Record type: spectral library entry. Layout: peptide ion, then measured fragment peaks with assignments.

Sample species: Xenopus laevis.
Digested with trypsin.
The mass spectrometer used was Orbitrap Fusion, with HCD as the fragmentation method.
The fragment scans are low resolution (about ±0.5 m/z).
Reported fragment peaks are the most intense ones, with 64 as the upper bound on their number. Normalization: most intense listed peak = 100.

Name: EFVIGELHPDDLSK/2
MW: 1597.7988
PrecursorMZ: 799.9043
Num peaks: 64
129.03 45 y1-18
130.00 19
136.10 32
147.16 25 y1
175.14 18
183.11 17
234.11 27 y2
243.06 28
244.17 25
249.04 42 a2
277.01 74 b2
284.21 22
312.23 13
330.09 13
358.33 18
367.10 13
376.19 21 b3
397.16 15
413.22 28
462.23 13 y4
471.18 19 b4-18
472.27 13
474.19 22
475.31 16
508.58 29
527.20 16 y9^2
528.17 29 b5-18
580.35 20
584.10 16
585.36 22
612.46 25 y11^2
654.17 12
661.64 19
674.30 62 y6
675.24 32
690.41 14
715.16 16
731.17 17
736.36 16
790.50 17
791.36 29
811.35 18 y7
827.38 14
843.44 15
855.49 15
881.93 15
907.47 11 b8-18 or y8-17
924.48 23 y8
925.39 19
926.48 15
975.61 11
982.62 12
1036.73 11
1053.51 91 y9
1054.55 100
1055.56 54
1077.59 10
1110.50 63 y10
1111.55 42 y10 M+1
1167.77 13
1223.61 24 y11
1224.60 32
1322.83 16
1356.71 16
Confidence: 99%

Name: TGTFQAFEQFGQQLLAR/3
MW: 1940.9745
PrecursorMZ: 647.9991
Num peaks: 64
120.26 45 Imm-F
133.04 72
136.04 31
155.08 22
175.12 29 y1
199.16 31
240.12 17
246.20 35 y2
260.05 15 b3
261.10 17
276.15 16
277.11 19
305.14 15
327.08 12
329.97 13
355.47 11
359.21 34 y3
361.25 12
404.26 10
405.24 11
416.94 12
424.28 17
472.33 51 y4
473.30 18 y4 M+1
535.25 14 b5
536.27 14
542.92 16
571.36 16
588.36 16
589.17 18
600.34 46 y5
601.29 20 y5 M+1
605.97 20
631.38 27
728.35 27 y6
735.35 15 b7-18
754.33 16
768.40 16 y13^2 or y7-17
785.42 100 y7
786.43 32 y7 M+1
810.41 10
813.22 8
820.72 10
863.40 9
864.36 9
884.45 8 b16^2
902.48 10
904.45 10
906.35 8
908.33 11
932.51 55 y8
933.43 24 y8 M+1
1010.44 14 b9
1031.51 8
1034.39 8
1060.76 8 y9
1061.49 7
1074.35 8
1124.19 7
1172.55 7 y10-17
1178.76 11
1179.53 8
1189.72 7 y10
1190.51 6
Confidence: 99%

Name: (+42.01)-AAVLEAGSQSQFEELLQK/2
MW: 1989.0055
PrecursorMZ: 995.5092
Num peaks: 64
120.22 16
129.10 47 y1-18
130.07 16
136.09 25
147.04 11 y1
185.08 29 b2
226.10 14
243.09 16
256.16 28 a3
258.13 14 y2-17
283.37 19
284.13 100 b3
314.10 11
342.09 16
388.22 17 y3
397.21 49 b4
398.15 13 b4 M+1
501.21 12 y4
526.31 46 b5
597.30 21 b6
598.11 12
613.63 13
630.24 15 y5
633.39 11
654.33 21 b7
690.95 12
784.45 10
797.29 12 y14^2
819.45 12
848.24 10
862.21 15
867.64 13
876.60 11
906.47 12 y7
930.40 13
964.65 12
988.52 12
1014.82 12
1032.66 10
1035.62 13
1047.91 13
1080.54 10
1092.62 13
1121.62 26 y9
1122.46 18 y9 M+1
1123.38 11
1128.24 11
1138.16 11
1188.40 11
1232.58 10 y10-17
1249.72 17 y10
1260.87 14
1336.81 12
1337.73 12
1375.96 14
1377.72 12
1393.57 34 y12
1394.59 21 y12 M+1
1425.20 11
1463.76 18
1464.68 17 y13
1465.69 13 y13 M+1
1466.75 14
1593.72 14 y14
Confidence: 99%

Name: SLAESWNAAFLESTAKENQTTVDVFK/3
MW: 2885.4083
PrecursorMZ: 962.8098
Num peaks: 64
129.10 34 y1-18
130.16 16
136.15 27
159.08 18 Imm-W
173.12 100 a2
185.16 13
201.05 92 b2
244.19 20 a3
258.18 11
272.13 37 b3
288.15 16
294.21 28 y2
385.15 11
393.22 26 y3
401.20 15 b4
456.28 12
486.11 15
501.99 13
508.35 26 y4
542.21 12
571.20 14
641.04 93
642.02 14
646.37 12
649.02 24
659.27 11
667.16 12
708.45 12 y6
765.36 25
766.28 13
784.56 24 y14^2
809.41 12 y7
835.95 12
840.11 12 y15-18^2
841.15 14
859.50 16 b8
865.51 23
905.60 25 y16^2
942.46 17
970.07 20 y17-18^2
979.62 21
1014.66 38 y18^2
1015.47 17
1049.86 38 y19^2
1050.65 19
1051.47 17
1089.13 17
1107.24 87 y20^2
1162.36 11
1171.41 12
1180.56 19 y10
1182.76 11
1192.19 18
1200.24 52 y21^2
1201.12 15
1243.84 70 y22^2
1244.66 22
1280.65 15
1299.06 12
1308.23 46 y23^2
1343.80 44 y24^2
1344.67 13
1480.69 15 y13
1568.71 12
Confidence: 99%